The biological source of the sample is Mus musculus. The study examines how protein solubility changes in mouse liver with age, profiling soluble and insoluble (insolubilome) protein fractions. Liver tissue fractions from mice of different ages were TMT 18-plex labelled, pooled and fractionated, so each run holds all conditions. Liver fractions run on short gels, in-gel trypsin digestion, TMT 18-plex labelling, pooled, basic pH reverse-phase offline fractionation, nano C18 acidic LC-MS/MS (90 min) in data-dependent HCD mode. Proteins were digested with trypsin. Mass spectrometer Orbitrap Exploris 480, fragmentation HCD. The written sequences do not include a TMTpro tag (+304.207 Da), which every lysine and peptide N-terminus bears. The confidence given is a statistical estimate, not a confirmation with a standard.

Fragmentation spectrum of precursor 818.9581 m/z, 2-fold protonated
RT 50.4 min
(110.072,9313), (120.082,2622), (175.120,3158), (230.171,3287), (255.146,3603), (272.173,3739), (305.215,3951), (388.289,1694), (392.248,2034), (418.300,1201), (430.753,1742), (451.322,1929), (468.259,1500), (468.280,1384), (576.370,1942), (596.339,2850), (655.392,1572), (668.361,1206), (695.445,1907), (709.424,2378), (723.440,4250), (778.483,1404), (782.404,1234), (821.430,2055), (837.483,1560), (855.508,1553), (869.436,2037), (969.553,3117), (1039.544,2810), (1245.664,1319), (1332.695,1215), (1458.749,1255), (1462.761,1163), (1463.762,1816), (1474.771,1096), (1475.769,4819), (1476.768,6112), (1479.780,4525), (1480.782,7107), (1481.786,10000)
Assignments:
m/z 175.120: y1
m/z 272.173: y2
m/z 655.392: y6
m/z 855.508: y8
m/z 969.553: y9
m/z 1245.664: y11
m/z 392.248: b1
m/z 668.361: b3
m/z 782.404: b4
m/z 869.436: b5
m/z 1039.544: b7
m/z 255.146: y2-NH3
m/z 468.259: y4-NH3
m/z 120.082: immonium F
m/z 305.215: tag ion
Sequences that fit:
1. SFENSLGINVPR (confident, 99%)
Calculated monoisotopic mass: 1635.8905 Da
Matched intensity: 31%
Source protein: UTP--glucose-1-phosphate uridylyltransferase (Ugp2, Q91ZJ5)
Protein's organism: Mus musculus
Order not fixed by the main ion series: F2-E3, I8-V10